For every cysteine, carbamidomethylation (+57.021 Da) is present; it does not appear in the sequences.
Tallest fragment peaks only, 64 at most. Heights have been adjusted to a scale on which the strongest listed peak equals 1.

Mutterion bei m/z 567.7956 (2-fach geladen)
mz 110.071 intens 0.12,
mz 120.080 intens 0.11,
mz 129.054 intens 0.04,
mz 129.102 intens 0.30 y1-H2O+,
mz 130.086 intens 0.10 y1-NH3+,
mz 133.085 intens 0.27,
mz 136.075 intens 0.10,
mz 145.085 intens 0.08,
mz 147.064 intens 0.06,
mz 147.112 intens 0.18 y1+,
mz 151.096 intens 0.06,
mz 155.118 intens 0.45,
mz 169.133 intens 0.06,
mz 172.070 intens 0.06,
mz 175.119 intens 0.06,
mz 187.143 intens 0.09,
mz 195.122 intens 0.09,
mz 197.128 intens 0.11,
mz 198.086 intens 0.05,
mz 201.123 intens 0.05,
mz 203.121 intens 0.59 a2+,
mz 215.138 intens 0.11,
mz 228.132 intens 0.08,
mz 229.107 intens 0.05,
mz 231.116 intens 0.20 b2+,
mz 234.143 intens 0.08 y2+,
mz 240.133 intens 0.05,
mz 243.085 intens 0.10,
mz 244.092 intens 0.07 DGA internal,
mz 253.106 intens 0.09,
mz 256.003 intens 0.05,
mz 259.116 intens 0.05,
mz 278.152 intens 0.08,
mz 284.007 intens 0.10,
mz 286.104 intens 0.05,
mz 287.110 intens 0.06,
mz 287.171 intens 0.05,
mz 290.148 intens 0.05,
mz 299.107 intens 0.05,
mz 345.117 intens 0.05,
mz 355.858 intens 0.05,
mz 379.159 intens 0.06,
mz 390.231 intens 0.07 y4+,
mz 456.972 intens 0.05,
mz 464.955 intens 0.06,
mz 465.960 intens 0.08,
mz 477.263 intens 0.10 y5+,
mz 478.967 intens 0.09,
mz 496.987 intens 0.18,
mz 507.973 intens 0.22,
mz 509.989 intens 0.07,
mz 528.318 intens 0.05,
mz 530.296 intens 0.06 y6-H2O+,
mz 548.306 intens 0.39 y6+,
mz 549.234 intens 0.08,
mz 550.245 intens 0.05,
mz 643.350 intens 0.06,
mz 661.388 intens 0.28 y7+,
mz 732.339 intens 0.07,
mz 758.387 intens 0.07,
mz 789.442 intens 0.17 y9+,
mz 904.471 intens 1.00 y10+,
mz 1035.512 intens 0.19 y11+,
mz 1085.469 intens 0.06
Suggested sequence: VMDGAIASGVSK (0.99)
Mods: none; Formula: C47H83N13O17S; Precursor error: +1.4 ppm; Intensity explained: 47%; Taxon: Homo sapiens; Observed mass: 1133.577 Da

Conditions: Material from Homo sapiens was analysed. Ions fragmented via HCD.